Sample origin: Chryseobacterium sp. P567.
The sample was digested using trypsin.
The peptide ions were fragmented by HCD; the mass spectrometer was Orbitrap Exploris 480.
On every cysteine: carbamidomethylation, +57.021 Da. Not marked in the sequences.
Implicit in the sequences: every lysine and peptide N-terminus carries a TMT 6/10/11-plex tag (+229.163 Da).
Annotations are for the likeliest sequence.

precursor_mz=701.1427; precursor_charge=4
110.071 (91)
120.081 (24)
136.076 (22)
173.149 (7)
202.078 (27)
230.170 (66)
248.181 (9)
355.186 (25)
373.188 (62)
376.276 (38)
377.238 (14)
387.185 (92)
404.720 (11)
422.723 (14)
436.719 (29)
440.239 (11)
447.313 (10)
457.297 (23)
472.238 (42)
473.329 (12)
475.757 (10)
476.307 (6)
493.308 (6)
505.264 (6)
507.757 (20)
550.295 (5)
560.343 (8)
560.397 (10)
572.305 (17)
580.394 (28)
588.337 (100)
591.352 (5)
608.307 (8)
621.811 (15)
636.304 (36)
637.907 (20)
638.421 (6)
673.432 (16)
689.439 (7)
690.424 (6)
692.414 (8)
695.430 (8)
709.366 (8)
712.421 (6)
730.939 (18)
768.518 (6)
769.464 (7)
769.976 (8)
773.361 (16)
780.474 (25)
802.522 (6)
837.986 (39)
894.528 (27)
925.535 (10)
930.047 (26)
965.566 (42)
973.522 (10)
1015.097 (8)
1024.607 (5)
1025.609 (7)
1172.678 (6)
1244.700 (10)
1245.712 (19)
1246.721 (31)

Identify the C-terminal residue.
Lysine, i.e. K.

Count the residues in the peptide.
It contains 20 residues.

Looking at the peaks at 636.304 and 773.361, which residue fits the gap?
They sit 137.057 apart, and that matches histidine (H) (residue mass 137.059).

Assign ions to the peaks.
- 376.276: y1 +K
- 447.313: y2 +A
- 560.397: y3 +L
- 689.439: y4 +E
- 802.522: y5 +L
- 580.394: y6^2 +K
- 637.907: y7^2 +D
- 730.939: y9^2 +AD
- 780.474: y10^2 +V
- 837.986: y11^2 +D
- 894.528: y12^2 +I
- 930.047: y13^2 +A
- 965.566: y14^2 +A
- 1015.097: y15^2 +V
- 505.264: b3 +AM(ox)G
- 636.304: b4 +M
- 773.361: b5 +H
- 387.185: b5^2
- 436.719: b6^2 +V
- 472.238: b7^2 +A
- 507.757: b8^2 +A
- 621.811: b10^2 +ID
- 572.305: b4-CH4SO
- 709.366: b5-CH4SO
- 608.307: a4
- 110.071: imm H
- 230.170: tag ion

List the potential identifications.
AM(ox)GMHVAAIDVADDKLELAK, probable, 95%